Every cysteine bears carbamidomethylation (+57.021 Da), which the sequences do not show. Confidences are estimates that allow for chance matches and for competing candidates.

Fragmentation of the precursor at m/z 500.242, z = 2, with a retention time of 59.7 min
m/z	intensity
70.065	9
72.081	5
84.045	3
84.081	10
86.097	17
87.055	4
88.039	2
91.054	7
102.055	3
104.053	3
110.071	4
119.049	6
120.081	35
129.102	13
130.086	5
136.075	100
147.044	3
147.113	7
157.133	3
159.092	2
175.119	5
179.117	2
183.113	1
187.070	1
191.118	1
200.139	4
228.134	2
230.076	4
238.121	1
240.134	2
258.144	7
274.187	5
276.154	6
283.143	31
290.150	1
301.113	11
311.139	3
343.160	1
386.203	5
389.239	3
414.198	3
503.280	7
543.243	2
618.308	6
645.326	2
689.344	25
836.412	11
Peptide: YFADNLEK
Assignment confidence: 99%
Next best: none close
Modified residues: none | Formula: C46H66N10O15 | Monoisotopic mass: 998.4709 Da | Taxon: Mytilus edulis | Order not shown by the fragments: none
Fragment annotation:
| m/z | ion |
|---|---|
| 147.113 | y1 |
| 276.154 | y2 |
| 389.239 | y3 |
| 503.280 | y4 |
| 618.308 | y5 |
| 689.344 | y6 |
| 836.412 | y7 |
| 311.139 | b2 |
| 129.102 | y1-18 |
| 130.086 | y1-17 |
| 258.144 | y2-18 |
| 283.143 | a2 |
| 187.070 | int AD |
| 200.139 | int NL-28 |
| 228.134 | int NL |
| 230.076 | int DN |
| 301.113 | int ADN |
| 343.160 | int DNL |
| 414.198 | int ADNL |
| 84.045 | E-18 immonium |
| 84.081 | K-17 immonium |
| 86.097 | L/I immonium |
| 87.055 | N immonium |
| 88.039 | D immonium |
| 102.055 | E immonium |
| 120.081 | F immonium |
| 136.075 | Y immonium |

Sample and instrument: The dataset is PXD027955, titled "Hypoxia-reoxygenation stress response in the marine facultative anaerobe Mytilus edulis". In terms of species, the sample is from Mytilus edulis. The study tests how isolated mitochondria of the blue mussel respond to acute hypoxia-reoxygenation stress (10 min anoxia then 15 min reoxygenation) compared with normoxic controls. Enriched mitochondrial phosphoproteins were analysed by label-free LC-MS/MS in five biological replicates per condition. Experimental condition: material: digestive gland mitochondria; extract: phosphoprotein enrichment; treatment: hypoxia-reoxygenation (10 min anoxia, 15 min reoxygenation). The digesting enzyme was trypsin. Acquisition instrument: Q Exactive.